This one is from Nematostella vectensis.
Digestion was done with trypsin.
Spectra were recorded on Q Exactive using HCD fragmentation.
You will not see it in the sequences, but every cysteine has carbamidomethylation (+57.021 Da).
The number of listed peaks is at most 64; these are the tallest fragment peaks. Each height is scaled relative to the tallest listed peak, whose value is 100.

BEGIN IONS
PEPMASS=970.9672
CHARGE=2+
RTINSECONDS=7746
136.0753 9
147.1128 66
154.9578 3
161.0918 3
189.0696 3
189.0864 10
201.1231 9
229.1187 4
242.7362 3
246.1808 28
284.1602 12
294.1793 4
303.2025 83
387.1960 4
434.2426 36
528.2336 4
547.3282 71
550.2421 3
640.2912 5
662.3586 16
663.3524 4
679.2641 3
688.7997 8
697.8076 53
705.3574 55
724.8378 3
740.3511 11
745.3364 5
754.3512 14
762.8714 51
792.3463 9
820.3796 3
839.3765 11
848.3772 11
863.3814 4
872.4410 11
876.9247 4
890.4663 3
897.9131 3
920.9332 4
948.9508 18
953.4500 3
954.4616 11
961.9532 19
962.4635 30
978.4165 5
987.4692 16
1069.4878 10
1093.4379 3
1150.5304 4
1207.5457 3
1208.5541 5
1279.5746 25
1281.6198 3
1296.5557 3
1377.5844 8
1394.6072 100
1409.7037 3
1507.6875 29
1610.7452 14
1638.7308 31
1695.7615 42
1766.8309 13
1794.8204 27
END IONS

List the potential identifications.
TSIDDALRDYEDLMGVK (99%)

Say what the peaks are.
147.1128 -> y1; 246.1808 -> y2; 303.2025 -> y3; 434.2426 -> y4; 547.3282 -> y5; 662.3586 -> y6; 954.4616 -> y8; 1069.4878 -> y9; 1409.7037 -> y12; 705.3574 -> y12++; 762.8714 -> y13++; 820.3796 -> y14++; 876.9247 -> y15++; 189.0864 -> b2; 872.4410 -> b8; 987.4692 -> b9; 1150.5304 -> b10; 1279.5746 -> b11; 640.2912 -> b11++; 1394.6072 -> b12; 697.8076 -> b12++; 1507.6875 -> b13; 754.3512 -> b13++; 1638.7308 -> b14; 1695.7615 -> b15; 848.3772 -> b15++; 1794.8204 -> b16; 897.9131 -> b16++; 1208.5541 -> y10-NH3; 284.1602 -> b3-H2O; 1377.5844 -> b12-NH3; 688.7997 -> b12-H2O++; 745.3364 -> b13-H2O++; 839.3765 -> b15-H2O++; 161.0918 -> a2; 1766.8309 -> a16; 961.9532 -> prec-H2O++; 962.4635 -> prec-NH3++; 189.0696 -> internal-MG; 201.1231 -> internal-SI; 229.1187 -> internal-ID; 136.0753 -> imm. Y

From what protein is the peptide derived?
Lamin (NEMVEDRAFT_v1g170348, A7SGD1), residues 362 to 378.

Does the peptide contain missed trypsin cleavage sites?
Missed cleavage count: 1; located after R8.